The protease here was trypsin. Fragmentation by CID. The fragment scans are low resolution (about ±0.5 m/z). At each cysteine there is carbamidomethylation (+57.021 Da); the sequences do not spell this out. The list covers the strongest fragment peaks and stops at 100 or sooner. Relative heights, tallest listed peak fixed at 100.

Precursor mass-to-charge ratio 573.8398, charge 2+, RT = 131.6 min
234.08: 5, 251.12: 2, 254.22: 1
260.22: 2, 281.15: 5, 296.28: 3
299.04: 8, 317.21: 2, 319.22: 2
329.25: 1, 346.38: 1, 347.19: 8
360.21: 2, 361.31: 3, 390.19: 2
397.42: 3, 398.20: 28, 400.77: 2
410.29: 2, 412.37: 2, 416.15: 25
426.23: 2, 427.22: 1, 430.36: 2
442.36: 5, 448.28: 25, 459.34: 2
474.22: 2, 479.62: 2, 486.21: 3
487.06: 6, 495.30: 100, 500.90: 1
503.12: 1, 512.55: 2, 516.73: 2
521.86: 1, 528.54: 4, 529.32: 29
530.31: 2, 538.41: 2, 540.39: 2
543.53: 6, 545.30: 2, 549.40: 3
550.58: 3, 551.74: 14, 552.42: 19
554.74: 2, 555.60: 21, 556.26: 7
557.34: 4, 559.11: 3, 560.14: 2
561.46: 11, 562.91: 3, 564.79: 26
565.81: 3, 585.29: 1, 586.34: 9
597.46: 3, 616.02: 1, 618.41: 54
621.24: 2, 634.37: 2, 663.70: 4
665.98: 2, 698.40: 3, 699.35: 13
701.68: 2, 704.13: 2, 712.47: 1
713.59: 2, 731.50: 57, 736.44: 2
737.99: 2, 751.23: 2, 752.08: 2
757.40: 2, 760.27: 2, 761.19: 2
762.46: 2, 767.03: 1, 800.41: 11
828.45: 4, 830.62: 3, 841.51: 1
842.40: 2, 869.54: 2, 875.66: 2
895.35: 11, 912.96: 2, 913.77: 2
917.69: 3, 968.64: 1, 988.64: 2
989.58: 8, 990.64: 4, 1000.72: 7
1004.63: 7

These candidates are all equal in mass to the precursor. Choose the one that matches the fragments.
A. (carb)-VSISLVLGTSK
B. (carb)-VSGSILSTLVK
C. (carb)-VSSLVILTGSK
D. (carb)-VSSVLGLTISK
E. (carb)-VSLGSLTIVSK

D, sequence (carb)-VSSVLGLTISK. b and y ions matched: 9 for A, 7 for B, 13 for C, 20 for D and 9 for E.

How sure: highly likely
Peak labels:
234.08: y2+
347.19: y3+
448.28: y4+
561.46: y5+
618.41: y6+
731.50: y7+
830.62: y8+
459.34: y9++
1004.63: y10+
317.21: b3+
416.15: b4+
529.32: b5+
586.34: b6+
699.35: b7+
800.41: b8+
1000.72: b10+
398.20: b4-H2O+
564.79: p-H2O++
530.31: b5+ iso1